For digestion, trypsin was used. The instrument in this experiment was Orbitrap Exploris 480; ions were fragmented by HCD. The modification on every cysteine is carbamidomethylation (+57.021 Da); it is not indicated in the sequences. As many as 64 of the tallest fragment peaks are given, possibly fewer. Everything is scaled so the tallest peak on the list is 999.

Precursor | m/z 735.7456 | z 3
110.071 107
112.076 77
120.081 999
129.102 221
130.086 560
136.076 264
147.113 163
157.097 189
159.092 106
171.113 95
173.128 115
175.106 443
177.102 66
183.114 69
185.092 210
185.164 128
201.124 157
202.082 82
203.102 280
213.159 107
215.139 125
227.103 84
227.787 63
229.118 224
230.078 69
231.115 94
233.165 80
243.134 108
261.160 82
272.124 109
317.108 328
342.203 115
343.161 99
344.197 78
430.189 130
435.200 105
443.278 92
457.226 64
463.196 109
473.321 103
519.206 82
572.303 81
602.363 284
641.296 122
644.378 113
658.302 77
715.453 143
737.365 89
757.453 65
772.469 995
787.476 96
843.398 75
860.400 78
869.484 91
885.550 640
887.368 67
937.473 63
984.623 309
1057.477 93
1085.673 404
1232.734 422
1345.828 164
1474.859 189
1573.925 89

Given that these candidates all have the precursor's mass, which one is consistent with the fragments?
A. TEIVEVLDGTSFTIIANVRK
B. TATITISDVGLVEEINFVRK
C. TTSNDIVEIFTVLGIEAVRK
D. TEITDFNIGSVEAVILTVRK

Select C (TTSNDIVEIFTVLGIEAVRK). Compare the matched b and y ions: 2 for A, 1 for B, 17 for C and 1 for D.

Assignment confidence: 90%
Peak assignments:
ion	m/z
immonium F	120.08
y1-H2O	129.10
y1-NH3	130.09
y1	147.11
internal LG	171.11
internal TV-CO	173.13
a2	175.11
internal TV-H2O	183.11
b2-H2O	185.09
internal IV-CO	185.16
internal TV	201.12
internal SN	202.08
b2	203.10
internal IV	213.16
internal EI-CO	215.14
internal DI	229.12
internal ND	230.08
internal IF-CO	233.17
internal EI	243.13
internal IF	261.16
b3-H2O	272.12
internal SND	317.11
internal IVE	342.20
internal NDI	343.16
y8++	443.28
y4	473.32
b5	519.21
y5	602.36
y6	715.45
y7	772.47
y14++	787.48
b8	860.40
y8	885.55
y9	984.62
y10	1085.67
y11	1232.73
y12	1345.83
y13	1474.86
y14	1573.93